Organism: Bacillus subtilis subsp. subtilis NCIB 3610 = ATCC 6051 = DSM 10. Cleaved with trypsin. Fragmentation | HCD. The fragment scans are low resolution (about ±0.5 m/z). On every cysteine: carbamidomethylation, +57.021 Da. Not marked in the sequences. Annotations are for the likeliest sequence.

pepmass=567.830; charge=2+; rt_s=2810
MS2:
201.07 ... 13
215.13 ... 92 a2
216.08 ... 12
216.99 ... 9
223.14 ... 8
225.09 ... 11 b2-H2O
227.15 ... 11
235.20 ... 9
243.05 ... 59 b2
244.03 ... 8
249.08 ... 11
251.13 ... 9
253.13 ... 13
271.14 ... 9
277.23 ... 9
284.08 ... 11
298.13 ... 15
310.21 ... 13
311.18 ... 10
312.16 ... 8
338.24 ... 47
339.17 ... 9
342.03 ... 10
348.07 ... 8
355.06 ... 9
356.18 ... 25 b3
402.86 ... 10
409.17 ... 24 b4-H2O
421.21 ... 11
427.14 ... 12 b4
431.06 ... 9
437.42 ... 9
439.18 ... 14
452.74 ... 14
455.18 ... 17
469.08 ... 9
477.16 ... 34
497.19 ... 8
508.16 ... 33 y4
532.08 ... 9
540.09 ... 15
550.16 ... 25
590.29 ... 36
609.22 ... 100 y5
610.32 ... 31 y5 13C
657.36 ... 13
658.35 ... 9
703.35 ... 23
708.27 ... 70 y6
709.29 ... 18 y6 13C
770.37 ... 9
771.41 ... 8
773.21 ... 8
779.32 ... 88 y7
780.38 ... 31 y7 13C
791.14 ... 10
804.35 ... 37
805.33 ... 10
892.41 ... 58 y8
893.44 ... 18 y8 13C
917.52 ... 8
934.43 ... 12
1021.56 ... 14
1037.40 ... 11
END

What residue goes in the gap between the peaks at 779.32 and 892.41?
The spacing of 113.09 matches leucine or isoleucine (L/I), whose residue mass is 113.08.

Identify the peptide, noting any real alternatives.
ELLAVTGYLR, almost certain, 99%

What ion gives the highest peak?
The peak at m/z 609.22 is the ion y5, which here means the last 5 residues (TGYLR), charge 1+.

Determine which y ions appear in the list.
y4, y5, y6, y7 and y8.

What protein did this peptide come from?
Putative Cys-tRNA(Pro)/Cys-tRNA(Cys) deacylase YjdI (yjdI, O31650), residues 94 to 103.